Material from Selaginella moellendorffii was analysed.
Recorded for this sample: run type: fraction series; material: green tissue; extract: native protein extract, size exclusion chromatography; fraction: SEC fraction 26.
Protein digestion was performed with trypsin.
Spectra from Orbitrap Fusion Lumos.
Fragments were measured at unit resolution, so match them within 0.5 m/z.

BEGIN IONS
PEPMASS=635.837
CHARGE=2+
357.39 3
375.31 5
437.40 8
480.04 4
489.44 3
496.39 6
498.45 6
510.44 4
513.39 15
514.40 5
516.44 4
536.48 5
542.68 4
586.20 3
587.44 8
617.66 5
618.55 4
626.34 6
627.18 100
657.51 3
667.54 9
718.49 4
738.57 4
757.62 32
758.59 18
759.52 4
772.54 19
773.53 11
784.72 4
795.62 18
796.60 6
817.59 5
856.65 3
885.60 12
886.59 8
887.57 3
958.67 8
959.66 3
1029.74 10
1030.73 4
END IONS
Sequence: QLAYGAMVYVR
Reliability: 99%
Mods: none; Monoisotopic mass: 1269.6540 Da; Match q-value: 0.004; Residues whose order the peaks leave open: Q1-L2, Y9-R11
Assigned peaks:
437.40	y3
480.04	y8++
516.44	b5-NH3
536.48	y4
587.44	b6-NH3
627.18	prec-H2O++
667.54	y5
718.49	b7-NH3
738.57	y6
795.62	y7
796.60	y7 iso1
817.59	b8-NH3
958.67	y8
959.66	y8 iso1
1029.74	y9
1030.73	y9 iso1